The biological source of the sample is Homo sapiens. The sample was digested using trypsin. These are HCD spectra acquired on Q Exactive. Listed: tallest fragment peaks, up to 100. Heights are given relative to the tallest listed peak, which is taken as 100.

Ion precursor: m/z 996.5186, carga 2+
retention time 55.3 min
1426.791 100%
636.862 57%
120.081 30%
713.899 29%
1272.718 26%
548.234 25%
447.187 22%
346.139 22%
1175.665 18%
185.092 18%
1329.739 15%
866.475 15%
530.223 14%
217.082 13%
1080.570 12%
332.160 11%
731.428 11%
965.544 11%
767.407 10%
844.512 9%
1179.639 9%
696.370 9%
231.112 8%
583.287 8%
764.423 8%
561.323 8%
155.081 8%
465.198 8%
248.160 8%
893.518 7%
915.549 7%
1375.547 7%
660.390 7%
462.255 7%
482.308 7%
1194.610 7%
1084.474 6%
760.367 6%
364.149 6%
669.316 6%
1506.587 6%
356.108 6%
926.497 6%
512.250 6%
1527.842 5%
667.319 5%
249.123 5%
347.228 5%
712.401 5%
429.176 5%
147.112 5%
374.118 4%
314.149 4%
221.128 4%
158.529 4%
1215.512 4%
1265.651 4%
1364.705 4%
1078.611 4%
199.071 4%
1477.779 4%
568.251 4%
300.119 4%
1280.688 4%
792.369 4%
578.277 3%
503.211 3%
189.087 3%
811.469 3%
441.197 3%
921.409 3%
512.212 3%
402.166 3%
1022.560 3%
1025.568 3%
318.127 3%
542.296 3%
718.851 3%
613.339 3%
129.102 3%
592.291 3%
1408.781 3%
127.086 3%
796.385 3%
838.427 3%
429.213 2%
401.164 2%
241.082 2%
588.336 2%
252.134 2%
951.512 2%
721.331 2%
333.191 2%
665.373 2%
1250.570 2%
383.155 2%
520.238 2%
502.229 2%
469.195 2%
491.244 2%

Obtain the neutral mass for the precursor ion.
A neutral mass of 1991.023 Da follows from (m/z − 1.00728) × 2.

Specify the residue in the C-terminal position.
Lysine, K.

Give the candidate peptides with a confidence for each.
DTFTTPGPPYALAVVDVTK
Probability: 99%

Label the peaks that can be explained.
y1 147.11, y2 248.16, y3 347.23, y4 462.26, y5 561.32, y6 660.39, y7 731.43, y8 844.51, y9 915.55, y10 1078.61, y11 1175.67, y11^2 588.34, y12 1272.72, y12^2 636.86, y13 1329.74, y13^2 665.37, y14 1426.79, y14^2 713.90, y15 1527.84, y15^2 764.42, b2 217.08, b3 364.15, b4 465.20, y1-H2O 129.10, y14-H2O 1408.78, b2-H2O 199.07, b3-H2O 346.14, b4-H2O 447.19, b5-H2O 548.23, a2 189.09, internal-PG-CO 127.09, internal-PG 155.08, internal-TF-CO 221.13, internal-TF-H2O 231.11, internal-TF 249.12, internal-PGP 252.13, internal-PYA 332.16, internal-PPYA 429.21, internal-PGPPY 512.25, internal-PPYAL 542.30, internal-PGPPYA 583.29, Imm-F 120.08

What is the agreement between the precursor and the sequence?
The calculated value is m/z 996.5199, and the resulting error is -1.3 ppm.

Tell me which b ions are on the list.
b2, b3 and b4.

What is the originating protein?
Titin (TTN, Q8WZ42), residues 15106 to 15124.

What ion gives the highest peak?
The peak at m/z 1426.791 comes from y14, that is, the last 14 residues (PGPPYALAVVDVTK), charge 1+.